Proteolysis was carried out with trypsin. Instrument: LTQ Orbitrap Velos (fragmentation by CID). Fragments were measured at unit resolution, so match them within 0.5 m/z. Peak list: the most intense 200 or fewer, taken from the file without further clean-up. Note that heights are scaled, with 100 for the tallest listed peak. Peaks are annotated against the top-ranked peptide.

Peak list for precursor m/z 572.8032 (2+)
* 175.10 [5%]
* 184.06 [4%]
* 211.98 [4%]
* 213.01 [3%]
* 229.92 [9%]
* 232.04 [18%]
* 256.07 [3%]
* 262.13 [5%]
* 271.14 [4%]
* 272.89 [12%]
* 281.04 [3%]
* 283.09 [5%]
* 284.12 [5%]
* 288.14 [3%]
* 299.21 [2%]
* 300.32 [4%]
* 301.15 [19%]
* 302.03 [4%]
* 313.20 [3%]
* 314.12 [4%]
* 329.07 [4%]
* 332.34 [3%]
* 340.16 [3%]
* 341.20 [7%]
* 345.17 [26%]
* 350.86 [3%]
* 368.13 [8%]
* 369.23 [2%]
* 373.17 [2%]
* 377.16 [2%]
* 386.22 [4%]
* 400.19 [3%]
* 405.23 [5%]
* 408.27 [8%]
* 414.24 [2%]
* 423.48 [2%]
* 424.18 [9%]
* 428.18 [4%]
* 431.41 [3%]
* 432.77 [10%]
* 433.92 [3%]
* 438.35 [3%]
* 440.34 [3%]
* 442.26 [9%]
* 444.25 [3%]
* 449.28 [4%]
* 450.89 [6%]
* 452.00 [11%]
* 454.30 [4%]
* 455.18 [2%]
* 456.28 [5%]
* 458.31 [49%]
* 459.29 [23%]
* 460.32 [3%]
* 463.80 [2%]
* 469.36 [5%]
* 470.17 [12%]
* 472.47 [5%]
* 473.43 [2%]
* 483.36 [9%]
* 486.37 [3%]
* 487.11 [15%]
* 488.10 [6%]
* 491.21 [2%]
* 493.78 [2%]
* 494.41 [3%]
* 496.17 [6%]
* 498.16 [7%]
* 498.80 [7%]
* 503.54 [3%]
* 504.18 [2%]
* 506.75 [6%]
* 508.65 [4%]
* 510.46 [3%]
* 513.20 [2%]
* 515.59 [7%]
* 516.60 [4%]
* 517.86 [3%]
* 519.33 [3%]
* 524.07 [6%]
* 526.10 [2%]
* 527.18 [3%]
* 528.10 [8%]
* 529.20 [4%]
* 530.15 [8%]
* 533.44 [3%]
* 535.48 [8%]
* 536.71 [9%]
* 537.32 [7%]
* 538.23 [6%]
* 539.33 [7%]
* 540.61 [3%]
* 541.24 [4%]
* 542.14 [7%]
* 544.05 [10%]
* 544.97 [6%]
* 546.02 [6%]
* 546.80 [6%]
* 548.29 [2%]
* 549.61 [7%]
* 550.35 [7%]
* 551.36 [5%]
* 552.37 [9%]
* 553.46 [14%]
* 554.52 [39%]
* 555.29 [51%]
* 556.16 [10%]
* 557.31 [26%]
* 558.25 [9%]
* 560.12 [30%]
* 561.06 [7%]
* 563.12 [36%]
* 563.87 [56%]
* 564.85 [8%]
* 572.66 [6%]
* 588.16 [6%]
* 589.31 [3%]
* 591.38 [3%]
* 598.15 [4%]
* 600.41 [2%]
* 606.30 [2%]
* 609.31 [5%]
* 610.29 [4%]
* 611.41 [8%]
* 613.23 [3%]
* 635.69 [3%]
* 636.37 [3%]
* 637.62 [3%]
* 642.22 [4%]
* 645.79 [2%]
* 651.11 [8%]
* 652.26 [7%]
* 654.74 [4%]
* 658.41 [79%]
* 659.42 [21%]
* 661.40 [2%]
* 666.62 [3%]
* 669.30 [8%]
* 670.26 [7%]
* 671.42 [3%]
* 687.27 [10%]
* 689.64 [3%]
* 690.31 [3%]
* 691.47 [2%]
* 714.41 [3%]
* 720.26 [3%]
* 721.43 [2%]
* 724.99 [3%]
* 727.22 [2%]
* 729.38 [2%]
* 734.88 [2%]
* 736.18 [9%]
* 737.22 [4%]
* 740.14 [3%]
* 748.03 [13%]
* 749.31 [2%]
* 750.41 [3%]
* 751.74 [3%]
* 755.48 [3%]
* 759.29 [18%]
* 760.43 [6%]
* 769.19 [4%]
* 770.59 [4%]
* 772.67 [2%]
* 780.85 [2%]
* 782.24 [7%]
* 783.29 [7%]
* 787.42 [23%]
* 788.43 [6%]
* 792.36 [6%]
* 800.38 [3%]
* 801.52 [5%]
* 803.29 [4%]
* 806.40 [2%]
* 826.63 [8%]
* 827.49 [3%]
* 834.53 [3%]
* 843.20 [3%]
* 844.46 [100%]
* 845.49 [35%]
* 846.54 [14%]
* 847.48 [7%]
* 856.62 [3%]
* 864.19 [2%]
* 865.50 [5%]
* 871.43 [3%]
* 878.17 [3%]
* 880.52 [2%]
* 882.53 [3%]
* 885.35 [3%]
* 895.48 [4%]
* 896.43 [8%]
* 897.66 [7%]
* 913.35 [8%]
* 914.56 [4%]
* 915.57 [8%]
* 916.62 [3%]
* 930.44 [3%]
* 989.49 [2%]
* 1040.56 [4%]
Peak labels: 175.10 y1 +R | 232.04 y2 +G | 345.17 y3 +L | 458.31 y4 +L | 557.31 y5 +V | 658.41 y6 +T | 787.42 y7 +E | 844.46 y8 +G | 915.57 y9 +A | 229.92 b2 +NN(deam) | 301.15 b3 +A | 487.11 b5 +GE | 588.16 b6 +T | 687.27 b7 +V | 800.38 b8 +L | 913.35 b9 +L | 211.98 b2-H2O | 283.09 b3-H2O | 470.17 b5-NH3 | 669.30 b7-H2O | 896.43 b9-NH3 | 563.87 precursor-H2O^2 | 488.10 b5 iso1 | 558.25 y5 iso1 | 589.31 b6 iso1 | 659.42 y6 iso1 | 788.43 y7 iso1 | 845.49 y8 iso1 | 916.62 y9 iso1
Putative peptide: NN(deam)AGETVLLGR (leaning) or N(deam)NAGETVLLGR (doubtful)
The fragments leave the site open.